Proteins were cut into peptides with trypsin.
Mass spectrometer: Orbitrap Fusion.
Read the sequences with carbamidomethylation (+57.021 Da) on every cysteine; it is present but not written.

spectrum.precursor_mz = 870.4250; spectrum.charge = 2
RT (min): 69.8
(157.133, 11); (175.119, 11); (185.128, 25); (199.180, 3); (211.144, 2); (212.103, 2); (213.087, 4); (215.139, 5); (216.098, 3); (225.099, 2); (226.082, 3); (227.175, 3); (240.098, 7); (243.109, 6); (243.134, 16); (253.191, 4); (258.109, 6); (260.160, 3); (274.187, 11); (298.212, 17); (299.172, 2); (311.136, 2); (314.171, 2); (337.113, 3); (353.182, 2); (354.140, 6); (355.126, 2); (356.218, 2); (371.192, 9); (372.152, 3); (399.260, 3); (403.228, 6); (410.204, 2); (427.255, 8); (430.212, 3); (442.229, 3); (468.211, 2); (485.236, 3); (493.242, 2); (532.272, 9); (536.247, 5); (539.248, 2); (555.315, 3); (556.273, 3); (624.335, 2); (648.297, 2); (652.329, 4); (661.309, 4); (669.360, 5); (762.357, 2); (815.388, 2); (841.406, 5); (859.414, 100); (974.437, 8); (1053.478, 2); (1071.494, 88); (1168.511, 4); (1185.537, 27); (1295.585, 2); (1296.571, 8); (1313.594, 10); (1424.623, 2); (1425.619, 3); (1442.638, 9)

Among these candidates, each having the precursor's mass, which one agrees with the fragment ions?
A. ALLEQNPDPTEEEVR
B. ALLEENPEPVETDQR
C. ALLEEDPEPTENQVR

Option A, ALLEQNPDPTEEEVR.

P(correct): 99%
What each peak is: y(1) at 175.119, y(2) at 274.187, y(3) at 403.228, y(4) at 532.272, y(5) at 661.309, y(6) at 762.357, y(7) at 859.414, y(7)^2+ at 430.212, y(8) at 974.437, y(9) at 1071.494, y(9)^2+ at 536.247, y(10) at 1185.537, y(11) at 1313.594, y(12) at 1442.638, b(2) at 185.128, b(3) at 298.212, b(4) at 427.255, b(5) at 555.315, b(6) at 669.360, y(7)-18 at 841.406, y(9)-18 at 1053.478, y(10)-17 at 1168.511, y(11)-18 at 1295.585, y(11)-17 at 1296.571, y(11)-18^2+ at 648.297, y(12)-18 at 1424.623, y(12)-17 at 1425.619, b(6)-17 at 652.329, a(2) at 157.133, a(4) at 399.260, int. LL-28 at 199.180, int. NP at 212.103, int. PD at 213.087, int. LE-28 at 215.139, int. LL at 227.175, int. EQ-18 at 240.098, int. QN at 243.109, int. LE at 243.134, int. EQ at 258.109, int. LEQ-18 at 353.182, int. EQN-18 at 354.140, int. LLE at 356.218, int. LEQ at 371.192, int. EQN at 372.152, int. LEQN at 485.236